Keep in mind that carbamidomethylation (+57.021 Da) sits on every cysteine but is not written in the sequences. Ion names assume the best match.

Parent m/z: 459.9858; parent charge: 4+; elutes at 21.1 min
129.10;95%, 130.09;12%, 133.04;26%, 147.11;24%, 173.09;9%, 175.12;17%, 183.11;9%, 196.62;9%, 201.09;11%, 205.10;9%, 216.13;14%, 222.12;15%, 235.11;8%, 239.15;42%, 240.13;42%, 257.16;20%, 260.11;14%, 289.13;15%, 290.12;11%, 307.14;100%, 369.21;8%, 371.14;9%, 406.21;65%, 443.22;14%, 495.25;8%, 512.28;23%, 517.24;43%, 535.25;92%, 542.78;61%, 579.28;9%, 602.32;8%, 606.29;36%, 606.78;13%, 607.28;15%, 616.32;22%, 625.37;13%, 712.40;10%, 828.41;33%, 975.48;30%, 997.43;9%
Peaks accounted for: y1 at 147.11, y2 at 307.14, y3 at 406.21, y4 at 535.25, y5 at 606.29, y8 at 997.43, y10²⁺ at 606.78, b2 at 257.16, b5 at 512.28, b6 at 625.37, b7 at 712.40, b10²⁺ at 542.78, b11²⁺ at 616.32, y1-H2O at 129.10, y1-NH3 at 130.09, y2-H2O at 289.13, y2-NH3 at 290.12, y4-H2O at 517.24, b2-H2O at 239.15, b2-NH3 at 240.13, b5-NH3 at 495.25, internal AE-CO at 173.09, internal AE at 201.09, internal SK at 216.13, internal VC at 260.11, internal PTGL at 369.21, Imm-C(cam) at 133.04, y10²⁺ M+1 at 607.28
Rank 1: KQPTGLSKEDFAEVCK
How sure: high
Mods: only the fixed ones
Matched intensity: 83%
Backbone bonds with an ion: 11 of 15
Protein: Multiple myeloma tumor-associated protein 2 (MMTAG2, Q9BU76)
Location: 89-104
Organism: Homo sapiens
Neutral mass: 1835.914 Da

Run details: Derived from Homo sapiens. The sample: strain: HEK293T; material: cells. Peptides were generated by digestion with trypsin. For these spectra the fragmentation method was HCD.